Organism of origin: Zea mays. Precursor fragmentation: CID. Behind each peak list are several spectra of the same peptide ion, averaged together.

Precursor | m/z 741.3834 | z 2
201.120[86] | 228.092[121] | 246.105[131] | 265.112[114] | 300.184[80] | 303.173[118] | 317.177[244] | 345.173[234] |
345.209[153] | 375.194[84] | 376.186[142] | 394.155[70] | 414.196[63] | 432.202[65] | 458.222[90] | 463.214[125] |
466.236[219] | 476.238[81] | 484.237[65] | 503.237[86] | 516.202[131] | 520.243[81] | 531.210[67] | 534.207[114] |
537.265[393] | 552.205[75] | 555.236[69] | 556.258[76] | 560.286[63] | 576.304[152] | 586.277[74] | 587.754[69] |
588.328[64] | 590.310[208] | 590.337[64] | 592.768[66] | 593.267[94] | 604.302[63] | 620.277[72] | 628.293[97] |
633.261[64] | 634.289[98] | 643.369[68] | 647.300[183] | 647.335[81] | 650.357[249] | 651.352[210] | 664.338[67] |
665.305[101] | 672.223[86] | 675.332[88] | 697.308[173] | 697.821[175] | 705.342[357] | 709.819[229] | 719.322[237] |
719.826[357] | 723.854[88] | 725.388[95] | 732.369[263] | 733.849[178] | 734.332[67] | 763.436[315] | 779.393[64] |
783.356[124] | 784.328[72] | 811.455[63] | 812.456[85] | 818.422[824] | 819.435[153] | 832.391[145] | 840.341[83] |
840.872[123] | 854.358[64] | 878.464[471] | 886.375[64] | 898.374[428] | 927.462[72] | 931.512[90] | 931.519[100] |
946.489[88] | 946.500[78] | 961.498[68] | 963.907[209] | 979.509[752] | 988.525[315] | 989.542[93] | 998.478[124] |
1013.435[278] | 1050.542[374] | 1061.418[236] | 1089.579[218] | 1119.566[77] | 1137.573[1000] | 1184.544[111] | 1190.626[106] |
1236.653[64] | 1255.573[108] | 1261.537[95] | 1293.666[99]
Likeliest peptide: STGVSATDLLAYQR
Est. probability: 99%
Bonds covered: 11 of 13
Order not shown by the fragments: S1-T2, Q13-R14
Assigned peaks: y2 303.17; y3 466.24; y4 537.27; y5 650.36; y6 763.44; y7 878.46; y8 979.51; y9 1050.54; y10 1137.57; y11 1236.65; y12 1293.67; y12 2+ 647.34; b3 246.11; b4 345.17; b5 432.20; b6 503.24; b8 719.32; b9 832.39; y4-NH3 520.24; y8-H2O 961.50; y10-H2O 1119.57; y10-H2O 2+ 560.29; b3-H2O 228.09; b5-H2O 414.20; b7-H2O 586.28; b10-H2O 927.46; a4 317.18; p-H2O 2+ 732.37; int. LAYQ 476.24; y5 isotope 651.35